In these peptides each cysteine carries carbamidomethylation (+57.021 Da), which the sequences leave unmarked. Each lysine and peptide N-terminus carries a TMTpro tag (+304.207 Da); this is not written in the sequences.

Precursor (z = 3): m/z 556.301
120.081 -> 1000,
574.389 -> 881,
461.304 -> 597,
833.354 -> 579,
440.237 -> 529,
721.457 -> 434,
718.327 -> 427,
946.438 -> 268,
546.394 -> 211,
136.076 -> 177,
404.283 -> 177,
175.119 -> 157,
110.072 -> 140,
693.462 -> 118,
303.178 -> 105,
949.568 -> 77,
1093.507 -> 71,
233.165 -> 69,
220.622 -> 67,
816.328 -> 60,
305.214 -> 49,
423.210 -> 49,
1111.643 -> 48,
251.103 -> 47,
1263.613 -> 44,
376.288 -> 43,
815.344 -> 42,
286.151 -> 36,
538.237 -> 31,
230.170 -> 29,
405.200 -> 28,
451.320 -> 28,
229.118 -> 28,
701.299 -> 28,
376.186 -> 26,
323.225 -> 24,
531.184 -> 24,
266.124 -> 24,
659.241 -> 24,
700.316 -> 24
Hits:
  VGLFLDYDHQR, probability 99%
Chemical formula: C70[13C]7H116N18[15N]2O21 | Explained intensity: 96% | Source protein: SPRY domain-containing protein 4 (SPRYD4, A0A9F2KWT1) | Protein positions: 153-163 | Order not fixed by the main ion series: Y7-D8
Peak assignments: immonium H at 110.072, immonium F at 120.081, immonium Y at 136.076, y1+ at 175.119, y3++ at 220.622, LD internal at 229.118, HQ internal at 266.124, y2-NH3+ at 286.151, y2+ at 303.178, whole tag at 305.214, FLD internal at 376.186, a1+ at 376.288, b1+ at 404.283, y3-NH3+ at 423.210, y3+ at 440.237, b2+ at 461.304, DYDH internal at 531.184, y4-NH3+ at 538.237, a3+ at 546.394, b3+ at 574.389, a4+ at 693.462, y5-H2O+ at 700.316, y5-NH3+ at 701.299, y5+ at 718.327, b4+ at 721.457, y6-H2O+ at 815.344, y6-NH3+ at 816.328, y6+ at 833.354, y7+ at 946.438, b6+ at 949.568, y8+ at 1093.507, y10+ at 1263.613

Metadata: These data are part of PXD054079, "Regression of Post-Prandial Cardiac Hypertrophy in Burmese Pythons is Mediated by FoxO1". Organism(s): Python bivittatus. Recorded for this sample: material: heart ventricle tissue; mixed: pooled feeding timepoints (TMT multiplex). Digested with trypsin. Spectra from Q Exactive HF-X. Multiply charged fragments may be listed at their singly charged m/z, since the data were charge-deconvoluted.